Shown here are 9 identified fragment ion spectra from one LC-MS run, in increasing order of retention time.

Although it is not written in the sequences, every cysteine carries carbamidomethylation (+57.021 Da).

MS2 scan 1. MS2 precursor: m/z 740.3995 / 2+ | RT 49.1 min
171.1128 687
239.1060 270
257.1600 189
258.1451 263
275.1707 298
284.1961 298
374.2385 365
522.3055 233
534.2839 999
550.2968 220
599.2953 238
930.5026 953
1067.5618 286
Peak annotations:
  275.1707 y2 +QK
  374.2385 y3 +V
  930.5026 y10
  1067.5618 y11 +H
  534.2839 y11^2+
  171.1128 b2 +AV
  284.1961 b3 +L
  550.2968 b5 +EH
  257.1600 y2-18
  258.1451 y2-17
  522.3055 a5
Sequences that fit:
1. AVLEHGLSGGGQVQK [90%]

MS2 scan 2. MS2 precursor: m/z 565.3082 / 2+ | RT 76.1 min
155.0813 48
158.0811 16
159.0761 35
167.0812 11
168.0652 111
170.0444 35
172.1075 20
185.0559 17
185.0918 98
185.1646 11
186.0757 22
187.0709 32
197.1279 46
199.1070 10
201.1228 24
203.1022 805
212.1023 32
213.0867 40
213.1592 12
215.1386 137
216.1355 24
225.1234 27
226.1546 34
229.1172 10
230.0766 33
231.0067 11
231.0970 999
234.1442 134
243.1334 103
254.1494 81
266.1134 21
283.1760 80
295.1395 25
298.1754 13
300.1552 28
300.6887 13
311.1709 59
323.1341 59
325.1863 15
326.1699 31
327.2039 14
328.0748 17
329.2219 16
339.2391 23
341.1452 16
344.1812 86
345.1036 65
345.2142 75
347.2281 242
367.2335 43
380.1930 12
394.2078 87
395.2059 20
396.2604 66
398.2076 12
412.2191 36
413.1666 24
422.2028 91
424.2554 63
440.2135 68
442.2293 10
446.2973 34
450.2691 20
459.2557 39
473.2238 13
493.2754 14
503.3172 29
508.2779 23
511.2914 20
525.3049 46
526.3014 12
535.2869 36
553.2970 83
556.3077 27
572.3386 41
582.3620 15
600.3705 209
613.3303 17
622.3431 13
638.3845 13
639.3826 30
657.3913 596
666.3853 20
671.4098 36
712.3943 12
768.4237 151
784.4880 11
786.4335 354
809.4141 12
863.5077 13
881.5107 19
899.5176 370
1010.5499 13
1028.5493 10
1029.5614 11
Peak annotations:
  234.1442 y2 +SK
  347.2281 y3 +L
  446.2973 y4 +V
  503.3172 y5 +G
  600.3705 y6 +P
  300.6887 y6^2+
  657.3913 y7 +G
  786.4335 y8 +E
  899.5176 y9 +I
  231.0970 b2 +TE
  344.1812 b3 +I
  473.2238 b4 +E
  216.1355 y2-18
  582.3620 y6-18
  639.3826 y7-18
  768.4237 y8-18
  881.5107 y9-18
  1010.5499 y10-18
  213.0867 b2-18
  326.1699 b3-18
  203.1022 a2
  556.3077 p-18^2+
  155.0813 internal GP
  159.0761 internal EG-28
  185.1646 internal VL-28
  187.0709 internal EG
  201.1228 internal LS
  212.1023 internal GPG
  213.1592 internal VL
  215.1386 internal EI-28
  225.1234 internal EI-18
  243.1334 internal EI
  254.1494 internal PGV
  300.1552 internal IEG
  311.1709 internal GPGV
  341.1452 internal EGPG
  367.2335 internal PGVL
Sequences that fit:
1. TEIEGPGVLSK [99%]
Probably co-isolated: DNDLVINPTK (2+), giving b2 230.0766, b3 345.1036, y3 345.2142, y4 459.2557, y5 572.3386, y6 671.4098, y7 784.4880

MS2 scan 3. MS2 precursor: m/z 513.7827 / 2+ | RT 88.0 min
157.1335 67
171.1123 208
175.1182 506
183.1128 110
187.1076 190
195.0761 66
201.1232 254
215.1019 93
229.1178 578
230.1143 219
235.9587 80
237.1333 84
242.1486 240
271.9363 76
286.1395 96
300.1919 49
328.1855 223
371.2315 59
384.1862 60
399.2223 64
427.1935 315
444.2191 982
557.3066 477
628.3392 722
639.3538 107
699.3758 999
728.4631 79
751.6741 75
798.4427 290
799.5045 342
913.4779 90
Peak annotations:
  175.1182 y1 +R
  444.2191 y4 +PGD
  557.3066 y5 +L
  628.3392 y6 +A
  699.3758 y7 +A
  798.4427 y8 +V
  913.4779 y9 +D
  229.1178 b2 +LD
  328.1855 b3 +V
  399.2223 b4 +A
  427.1935 y4-17
  201.1232 a2
  300.1919 a3
  171.1123 internal VA
  187.1076 internal DV-28
  215.1019 internal DV
  242.1486 internal VAA
  286.1395 internal DVA
Sequences that fit:
1. LDVAALPGDR [99%]

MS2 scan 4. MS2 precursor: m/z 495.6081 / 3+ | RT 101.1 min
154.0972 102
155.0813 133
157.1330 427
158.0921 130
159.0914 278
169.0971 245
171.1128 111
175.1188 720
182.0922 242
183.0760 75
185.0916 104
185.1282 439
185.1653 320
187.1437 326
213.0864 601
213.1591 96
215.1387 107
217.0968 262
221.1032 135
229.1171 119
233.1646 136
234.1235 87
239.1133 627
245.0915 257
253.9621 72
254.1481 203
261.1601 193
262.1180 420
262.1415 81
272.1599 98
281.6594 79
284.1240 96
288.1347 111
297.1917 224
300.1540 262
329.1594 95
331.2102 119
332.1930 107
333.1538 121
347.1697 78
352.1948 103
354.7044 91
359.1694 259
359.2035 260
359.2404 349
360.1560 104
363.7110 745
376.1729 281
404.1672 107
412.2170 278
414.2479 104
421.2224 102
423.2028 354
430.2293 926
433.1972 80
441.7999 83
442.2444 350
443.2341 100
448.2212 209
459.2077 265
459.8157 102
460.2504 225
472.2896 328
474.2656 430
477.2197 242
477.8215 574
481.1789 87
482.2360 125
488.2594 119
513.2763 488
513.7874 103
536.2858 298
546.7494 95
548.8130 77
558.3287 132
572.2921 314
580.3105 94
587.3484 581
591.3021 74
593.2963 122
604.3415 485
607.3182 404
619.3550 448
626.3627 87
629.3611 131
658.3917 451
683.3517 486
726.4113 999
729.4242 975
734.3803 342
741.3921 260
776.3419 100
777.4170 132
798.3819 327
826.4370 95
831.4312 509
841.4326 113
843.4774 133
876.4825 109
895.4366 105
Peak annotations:
  262.1415 y2 +DK
  430.2293 y4 +PA
  558.3287 y5 +K
  629.3611 y6 +A
  726.4113 y7 +P
  363.7110 y7^2+
  841.4326 y8 +D
  421.2224 y8^2+
  513.2763 y10^2+ +AL
  347.1697 b3 +QAF
  460.2504 b4 +L
  412.2170 y4-18
  354.7044 y7-18^2+
  182.0922 b2-18
  183.0760 b2-17
  329.1594 b3-18
  442.2444 b4-18
  443.2341 b4-17
  626.3627 b6-18
  741.3921 b7-18
  284.1240 internal DPA
  297.1917 internal PAK
  300.1540 internal ALD
  332.1930 internal AFL
  580.3105 internal PAKPAD
Sequences that fit:
1. QAFLALDPAKPADK [99%]
Probably co-isolated: THHTLPDFIM[Oxidation]TR (3+), giving y1 175.1188, b2 239.1133, b3 376.1729, y3 423.2028, b4 477.2197, y4 536.2858, y5 683.3517, y6 798.3819

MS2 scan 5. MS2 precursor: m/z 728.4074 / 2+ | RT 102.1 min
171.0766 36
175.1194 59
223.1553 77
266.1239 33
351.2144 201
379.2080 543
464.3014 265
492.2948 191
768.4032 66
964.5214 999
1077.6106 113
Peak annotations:
  175.1194 y1 +R
  768.4032 y7
  964.5214 y9 +PV
  1077.6106 y10 +I
  379.2080 b4
  492.2948 b5 +I
  351.2144 a4
  464.3014 a5
  266.1239 internal GAH
Sequences that fit:
1. IGAHIPVPGINPDR [90%]

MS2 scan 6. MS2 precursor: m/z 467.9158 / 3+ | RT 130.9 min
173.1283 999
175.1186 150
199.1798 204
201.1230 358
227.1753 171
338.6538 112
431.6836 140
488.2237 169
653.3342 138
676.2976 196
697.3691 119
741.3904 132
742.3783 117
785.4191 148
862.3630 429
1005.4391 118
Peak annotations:
  175.1186 y1 +R
  676.2976 y5
  338.6538 y5^2+
  862.3630 y7 +GE
  431.6836 y7^2+
  488.2237 y8^2+ +L
  201.1230 b2 +SL
  173.1283 a2
  199.1798 internal LL-28
  227.1753 internal LL
Sequences that fit:
1. SLLLLGEGHCFR [90%]

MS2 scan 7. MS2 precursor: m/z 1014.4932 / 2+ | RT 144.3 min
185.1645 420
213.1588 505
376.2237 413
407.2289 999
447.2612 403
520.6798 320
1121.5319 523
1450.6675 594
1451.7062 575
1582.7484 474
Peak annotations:
  407.2289 y3 +PYK
  1121.5319 y9
  1450.6675 y12 +SEL
  213.1588 b2 +VL
  376.2237 b3 +Y
  447.2612 b4 +A
  185.1645 a2
Sequences that fit:
1. VLYAMSELGNDWNKPYK [90%]

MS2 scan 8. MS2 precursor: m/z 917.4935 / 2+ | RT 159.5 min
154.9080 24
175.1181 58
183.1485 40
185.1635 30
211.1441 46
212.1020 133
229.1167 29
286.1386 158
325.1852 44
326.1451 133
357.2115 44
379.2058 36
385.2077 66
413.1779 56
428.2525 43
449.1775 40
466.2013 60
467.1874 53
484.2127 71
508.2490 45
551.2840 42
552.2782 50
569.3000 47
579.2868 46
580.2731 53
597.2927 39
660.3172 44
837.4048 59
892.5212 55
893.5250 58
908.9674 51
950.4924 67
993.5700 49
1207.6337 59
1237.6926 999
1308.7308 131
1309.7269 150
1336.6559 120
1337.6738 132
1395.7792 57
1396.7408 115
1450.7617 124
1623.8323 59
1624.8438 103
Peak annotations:
  175.1181 y1 +R
  892.5212 y8
  993.5700 y9 +T
  1237.6926 y11 +PF
  1308.7308 y12 +A
  1395.7792 y13 +S
  1623.8323 y15 +NN
  211.1441 b2 +LP
  325.1852 b3 +N
  597.2927 b6 +NSA
  508.2490 b5-18
  579.2868 b6-18
  580.2731 b6-17
  183.1485 a2
  569.3000 a6
  908.9674 p-17^2+
  212.1020 internal PN
  326.1451 internal PNN
  413.1779 internal PNNS
  484.2127 internal PNNSA
  893.5250 y8 M+1
  1309.7269 y12 M+1
  1624.8438 y15 M+1
Sequences that fit:
1. LPNNSAPFTSATVFIVR [99%]
Probably co-isolated: VGEVIEEKIESIEFGR (2+), giving b3 286.1386, y3 379.2058, b4 385.2077, y7 837.4048, y8 950.4924, y10 1207.6337

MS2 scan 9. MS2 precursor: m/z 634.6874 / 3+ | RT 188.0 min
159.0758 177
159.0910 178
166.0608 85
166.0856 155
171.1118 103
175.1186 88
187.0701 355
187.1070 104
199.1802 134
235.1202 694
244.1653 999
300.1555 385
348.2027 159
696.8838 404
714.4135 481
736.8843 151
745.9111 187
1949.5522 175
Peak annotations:
  244.1653 y2 +PK
  714.4135 y6
  696.8838 y11^2+
  187.0701 b2 +AD
  300.1555 b3 +L
  159.0758 a2
  235.1202 internal PH
  348.2027 internal LPH
  159.0910 imm W
Sequences that fit:
1. ADLLPHLEWLTQQLPK [90%]

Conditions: The sample analysed here came from Pseudomonas aeruginosa PAO1. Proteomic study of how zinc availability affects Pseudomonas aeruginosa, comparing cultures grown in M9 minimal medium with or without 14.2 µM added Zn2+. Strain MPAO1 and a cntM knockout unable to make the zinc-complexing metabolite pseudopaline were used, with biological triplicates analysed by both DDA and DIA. Sample conditions: material: cells; medium: M9 minimal medium; time: 16 h (mid-log phase). Proteins were subjected to digestion with trypsin. Spectra from Q Exactive.